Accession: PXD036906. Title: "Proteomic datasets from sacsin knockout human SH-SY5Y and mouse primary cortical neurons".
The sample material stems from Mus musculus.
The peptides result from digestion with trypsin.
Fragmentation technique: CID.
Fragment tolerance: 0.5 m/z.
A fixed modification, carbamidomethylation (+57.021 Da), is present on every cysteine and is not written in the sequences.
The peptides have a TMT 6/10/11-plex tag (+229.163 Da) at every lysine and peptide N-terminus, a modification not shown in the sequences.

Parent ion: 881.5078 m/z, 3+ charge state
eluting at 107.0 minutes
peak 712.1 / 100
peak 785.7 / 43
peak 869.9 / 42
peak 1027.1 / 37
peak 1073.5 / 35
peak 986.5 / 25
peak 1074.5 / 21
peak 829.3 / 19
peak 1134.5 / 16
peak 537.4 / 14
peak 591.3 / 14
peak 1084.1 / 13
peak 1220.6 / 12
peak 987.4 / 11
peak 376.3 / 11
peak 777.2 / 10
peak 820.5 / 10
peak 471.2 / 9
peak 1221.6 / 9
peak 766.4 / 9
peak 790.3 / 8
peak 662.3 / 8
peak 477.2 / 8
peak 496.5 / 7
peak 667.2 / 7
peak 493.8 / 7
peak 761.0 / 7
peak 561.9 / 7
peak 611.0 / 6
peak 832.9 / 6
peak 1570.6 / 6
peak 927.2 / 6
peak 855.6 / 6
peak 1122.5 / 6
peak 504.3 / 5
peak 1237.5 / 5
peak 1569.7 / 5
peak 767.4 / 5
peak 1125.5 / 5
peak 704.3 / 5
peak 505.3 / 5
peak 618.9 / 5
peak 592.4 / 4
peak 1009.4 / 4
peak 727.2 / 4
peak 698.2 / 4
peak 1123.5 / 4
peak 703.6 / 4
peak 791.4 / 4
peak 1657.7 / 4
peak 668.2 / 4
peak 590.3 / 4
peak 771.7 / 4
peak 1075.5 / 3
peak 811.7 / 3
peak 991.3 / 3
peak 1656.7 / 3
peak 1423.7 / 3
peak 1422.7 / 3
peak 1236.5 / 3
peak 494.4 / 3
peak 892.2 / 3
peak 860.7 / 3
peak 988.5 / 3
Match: QIPVVGSVLNWFSPVQASQK, confident
Modified residues: only the fixed ones; Elemental formula: C117[13C]8H198N28[15N]2O32; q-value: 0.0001; Protein match: Pyridoxal-dependent decarboxylase domain-containing protein 1 (Pdxdc1, Q99K01); Organism: Mus musculus
What each peak is: y1 = 376.3, b2 = 471.2, y7 2+ = 493.8, y2 = 504.3, y8 2+ = 537.4, y3 = 591.3, y3 iso1 = 592.4, b10 2+ = 618.9, y4 = 662.3, b4 = 667.2, b4 iso1 = 668.2, y10 2+ = 704.3, b11 2+ = 712.1, y11 2+ = 761.0, b5 = 766.4, b5 iso1 = 767.4, b12 2+ = 785.7, y5 = 790.3, y5 iso1 = 791.4, b13 2+ = 829.3, y7 = 986.5, y7 iso1 = 987.4, b17 2+ = 1027.1, y8 = 1073.5, y8 iso1 = 1074.5, b9 = 1122.5, b9 iso1 = 1123.5, y9 = 1220.6, y9 iso1 = 1221.6, b11 = 1422.7, b11 iso1 = 1423.7, b12 = 1569.7, b13 = 1656.7, b13 iso1 = 1657.7